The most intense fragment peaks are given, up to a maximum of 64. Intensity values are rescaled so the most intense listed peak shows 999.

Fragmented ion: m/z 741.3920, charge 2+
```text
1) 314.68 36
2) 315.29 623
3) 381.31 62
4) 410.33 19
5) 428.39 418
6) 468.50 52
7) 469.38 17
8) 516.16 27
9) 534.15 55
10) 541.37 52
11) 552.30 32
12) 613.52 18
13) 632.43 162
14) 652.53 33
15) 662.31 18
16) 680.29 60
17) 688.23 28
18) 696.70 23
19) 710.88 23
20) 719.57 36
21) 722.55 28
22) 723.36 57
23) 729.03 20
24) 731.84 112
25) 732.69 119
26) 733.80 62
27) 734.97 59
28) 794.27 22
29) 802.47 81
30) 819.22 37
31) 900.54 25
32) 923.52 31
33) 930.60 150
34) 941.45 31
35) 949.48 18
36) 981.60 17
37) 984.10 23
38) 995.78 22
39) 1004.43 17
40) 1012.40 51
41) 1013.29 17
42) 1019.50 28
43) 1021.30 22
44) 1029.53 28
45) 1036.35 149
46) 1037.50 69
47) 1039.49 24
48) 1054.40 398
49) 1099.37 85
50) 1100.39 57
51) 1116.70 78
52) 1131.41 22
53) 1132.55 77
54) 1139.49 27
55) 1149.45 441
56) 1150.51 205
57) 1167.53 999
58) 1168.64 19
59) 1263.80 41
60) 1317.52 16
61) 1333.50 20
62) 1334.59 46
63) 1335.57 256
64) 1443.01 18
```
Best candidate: SMFSVQNFLLPAK, probability 99%
Mods: none | Formula: C69H108N16O18S | Precursor mass error: -3.6 ppm | Matched intensity: 72% | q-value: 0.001 | Observed mass: 1480.769 Da | Residues the ladder does not order: S1-M2, P11-A12
Peak assignments: 1167.53 (b10); 315.29 (y3); 1149.45 (b10-H2O); 428.39 (y4); 1054.40 (b9); 1335.57 (b12); 632.43 (y11++); 930.60 (y8); 1036.35 (b9-H2O); 732.69 (p-H2O++); 802.47 (y7); 1116.70 (y10); 680.29 (b6); 534.15 (b5-H2O); 541.37 (y5); 1263.80 (y11); 552.30 (b5); 923.52 (b8-H2O); 941.45 (b8); 1029.53 (y9); 1139.49 (a10); 794.27 (b7); 1168.64 (b10 13C); 662.31 (b6-H2O)

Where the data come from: Proteolytic enzyme: trypsin. Recorded with CID fragmentation (instrument: LTQ Orbitrap). MS2 resolution: low (0.5 m/z tolerance).